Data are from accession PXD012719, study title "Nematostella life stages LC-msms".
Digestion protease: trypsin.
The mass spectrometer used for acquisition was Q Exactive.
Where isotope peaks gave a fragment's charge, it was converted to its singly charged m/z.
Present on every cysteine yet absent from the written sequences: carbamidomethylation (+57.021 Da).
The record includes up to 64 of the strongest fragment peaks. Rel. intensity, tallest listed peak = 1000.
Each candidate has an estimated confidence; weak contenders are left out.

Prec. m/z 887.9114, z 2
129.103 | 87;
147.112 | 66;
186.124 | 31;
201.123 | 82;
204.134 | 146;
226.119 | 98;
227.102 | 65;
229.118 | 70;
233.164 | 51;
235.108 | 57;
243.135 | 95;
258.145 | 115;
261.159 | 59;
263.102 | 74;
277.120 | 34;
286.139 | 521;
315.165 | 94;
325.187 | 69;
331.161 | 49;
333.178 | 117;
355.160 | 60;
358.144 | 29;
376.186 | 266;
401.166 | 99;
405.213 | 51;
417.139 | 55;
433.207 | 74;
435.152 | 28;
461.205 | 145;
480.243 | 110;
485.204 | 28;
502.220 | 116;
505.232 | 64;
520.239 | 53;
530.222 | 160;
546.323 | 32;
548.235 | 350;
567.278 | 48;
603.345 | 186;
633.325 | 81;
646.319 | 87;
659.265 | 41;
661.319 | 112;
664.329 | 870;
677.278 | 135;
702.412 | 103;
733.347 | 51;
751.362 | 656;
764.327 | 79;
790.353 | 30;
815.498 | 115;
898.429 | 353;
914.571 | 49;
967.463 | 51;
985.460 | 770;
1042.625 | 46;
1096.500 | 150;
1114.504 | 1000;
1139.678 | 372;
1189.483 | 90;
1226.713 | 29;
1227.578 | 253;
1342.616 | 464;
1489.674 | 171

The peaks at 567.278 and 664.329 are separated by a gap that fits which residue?
It works out to 97.051, which fits proline (P) (residue mass 97.053).

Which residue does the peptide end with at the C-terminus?
K (lysine).

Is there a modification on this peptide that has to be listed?
No, none to report.

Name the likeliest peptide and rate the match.
GDIFDIESFSPSFEGK 0.99

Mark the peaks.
{"y1": 147.112, "y2": 204.134, "y3": 333.178, "y4": 480.243, "y5": 567.278, "y6": 664.329, "y7": 751.362, "y8": 898.429, "y9": 985.460, "y10": 1114.504, "y11": 1227.578, "y12": 1342.616, "y13": 1489.674, "b3": 286.139, "b4": 433.207, "b5": 548.235, "b6": 661.319, "b7": 790.353, "y1-H2O": 129.103, "y2-H2O": 186.124, "y3-H2O": 315.165, "y6-H2O": 646.319, "y7-H2O": 733.347, "y10-H2O": 1096.500, "b5-H2O": 530.222, "a3": 258.145, "a4": 405.213, "a5": 520.239, "a6": 633.325, "internal-DI-CO": 201.123, "internal-DI": 229.118, "internal-IF-CO": 233.164, "internal-SF": 235.108, "internal-IE": 243.135, "internal-IF": 261.159, "internal-FD": 263.102, "internal-FE": 277.120, "internal-DIF": 376.186, "internal-PSFE": 461.205, "internal-FDIE": 505.232}

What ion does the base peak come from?
The peak at m/z 1114.504 comes from y10, that is, the last 10 residues (ESFSPSFEGK), charge 1+.

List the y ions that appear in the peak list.
y1, y2, y3, y4, y5, y6, y7, y8, y9, y10, y11, y12 and y13.

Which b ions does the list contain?
b3, b4, b5, b6 and b7.